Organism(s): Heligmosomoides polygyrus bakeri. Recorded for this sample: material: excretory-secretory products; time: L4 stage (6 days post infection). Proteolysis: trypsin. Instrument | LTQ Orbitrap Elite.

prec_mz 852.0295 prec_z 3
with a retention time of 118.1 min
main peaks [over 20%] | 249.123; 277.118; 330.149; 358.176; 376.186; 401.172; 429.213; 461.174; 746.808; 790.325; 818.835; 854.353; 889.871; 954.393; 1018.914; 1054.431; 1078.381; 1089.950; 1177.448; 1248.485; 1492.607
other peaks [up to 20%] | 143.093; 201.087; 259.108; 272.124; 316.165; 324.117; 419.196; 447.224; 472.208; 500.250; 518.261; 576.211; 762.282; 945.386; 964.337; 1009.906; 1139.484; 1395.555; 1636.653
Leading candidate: EFVAAEEAAGSPFAVNSDWDHC(mmts)R (secure)
Modifications: methylthio (MMTS) blocking on C22; Chemical formula: C110H156N30O37S2; Precursor error: -0.9 ppm; Matched intensity: 93%; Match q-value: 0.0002; Protein's organism: Heligmosomoides polygyrus; Order not fixed by the main ion series: E1-F2, S17-D18, W19-D20, C22-R23
Interpreted peaks: internal-AE (201.087) | a2 (249.123) | b2-H2O (259.108) | internal-AAE (272.124) | b2 (277.118) | internal-PFA (316.165) | y2 (324.117) | b3-H2O (358.176) | b3 (376.186) | b4-H2O (429.213) | b4 (447.224) | y3 (461.174) | b5-H2O (500.250) | b5 (518.261) | y12^2 (746.808) | y5 (762.282) | y13^2 (790.325) | y14^2 (818.835) | y15^2 (854.353) | y16^2 (889.871) | y17-H2O^2 (945.386) | y17^2 (954.393) | y7 (964.337) | y18-H2O^2 (1009.906) | y18^2 (1018.914) | y19^2 (1054.431) | y8 (1078.381) | y20^2 (1089.950) | y21^2 (1139.484) | y9 (1177.448) | y10 (1248.485) | y11 (1395.555) | y12 (1492.607) | y14 (1636.653)